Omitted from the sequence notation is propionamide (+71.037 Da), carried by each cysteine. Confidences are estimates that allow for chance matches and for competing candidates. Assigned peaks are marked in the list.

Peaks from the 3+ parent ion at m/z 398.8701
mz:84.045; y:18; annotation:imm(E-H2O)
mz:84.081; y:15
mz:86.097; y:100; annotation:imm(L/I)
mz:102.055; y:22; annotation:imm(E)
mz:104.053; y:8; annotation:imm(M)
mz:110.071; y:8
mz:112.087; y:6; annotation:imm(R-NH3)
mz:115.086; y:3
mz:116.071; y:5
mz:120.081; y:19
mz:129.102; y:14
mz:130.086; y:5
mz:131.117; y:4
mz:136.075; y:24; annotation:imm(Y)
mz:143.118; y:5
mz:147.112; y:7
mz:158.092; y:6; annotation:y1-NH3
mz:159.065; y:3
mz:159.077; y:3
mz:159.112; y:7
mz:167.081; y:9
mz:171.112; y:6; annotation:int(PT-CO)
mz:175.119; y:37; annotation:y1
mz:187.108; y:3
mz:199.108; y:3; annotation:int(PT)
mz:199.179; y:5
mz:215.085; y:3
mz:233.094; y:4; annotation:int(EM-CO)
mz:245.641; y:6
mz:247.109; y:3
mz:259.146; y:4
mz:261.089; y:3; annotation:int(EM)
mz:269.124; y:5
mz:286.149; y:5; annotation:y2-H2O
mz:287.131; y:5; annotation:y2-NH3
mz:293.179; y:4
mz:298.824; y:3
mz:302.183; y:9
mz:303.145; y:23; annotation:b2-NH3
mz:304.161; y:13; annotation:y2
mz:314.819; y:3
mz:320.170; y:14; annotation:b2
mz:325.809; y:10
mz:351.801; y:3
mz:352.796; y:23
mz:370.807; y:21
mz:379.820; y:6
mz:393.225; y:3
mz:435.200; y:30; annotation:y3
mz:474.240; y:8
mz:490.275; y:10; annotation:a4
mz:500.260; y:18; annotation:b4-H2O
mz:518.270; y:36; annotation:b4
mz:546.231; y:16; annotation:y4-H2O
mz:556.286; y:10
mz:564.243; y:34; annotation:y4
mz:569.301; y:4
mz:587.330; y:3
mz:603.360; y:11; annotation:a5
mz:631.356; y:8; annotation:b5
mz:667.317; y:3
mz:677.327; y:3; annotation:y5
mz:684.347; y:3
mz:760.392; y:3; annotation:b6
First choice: YRPTIEMER
Match confidence: near certain, 99%
Calculated mass: 1193.5863 Da | Precursor error: +1.8 ppm | Share of listed intensity explained: 65% | Cleavages seen: 6 of 8 | Protein's organism: Homo sapiens | Measured neutral mass: 1193.588 Da

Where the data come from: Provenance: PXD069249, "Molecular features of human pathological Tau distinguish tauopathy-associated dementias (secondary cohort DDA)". Source organism: Homo sapiens. Experimental condition: material: brain tissue, Brodmann area 39; extract: sarkosyl-insoluble fraction; clinical group: corticobasal degeneration. Proteins were proteolysed with trypsin. Instrument used: Q Exactive HF. Fragmentation used: HCD.